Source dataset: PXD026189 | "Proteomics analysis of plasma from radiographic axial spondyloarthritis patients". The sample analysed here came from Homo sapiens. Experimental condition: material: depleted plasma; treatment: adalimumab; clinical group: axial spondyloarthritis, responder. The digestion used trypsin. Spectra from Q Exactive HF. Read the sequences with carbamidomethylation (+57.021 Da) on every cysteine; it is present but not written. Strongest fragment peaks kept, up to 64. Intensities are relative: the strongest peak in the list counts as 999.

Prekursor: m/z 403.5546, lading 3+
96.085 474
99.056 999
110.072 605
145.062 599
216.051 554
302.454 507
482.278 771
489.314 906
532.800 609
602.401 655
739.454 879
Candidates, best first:
1. GSTSHHLVSRK | near certain
Mods: none
Calculated mass: 1207.6422 Da
Intensity explained: 66%
Bonds covered: 5 of 10
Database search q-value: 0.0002
From protein: Apolipoprotein B-100 (APOB, P04114)
Organism: Homo sapiens
Residues the ladder does not order: G1-S2, S4-H5, V8-K11
Ion assignments:
96.085 474 "unassigned"
99.056 999 "unassigned"
110.072 605 "H immonium"
145.062 599 "b2+"
216.051 554 "unassigned"
302.454 507 "unassigned"
482.278 771 "y8++"
489.314 906 "y4+"
532.800 609 "y9++"
602.401 655 "y5+"
739.454 879 "y6+"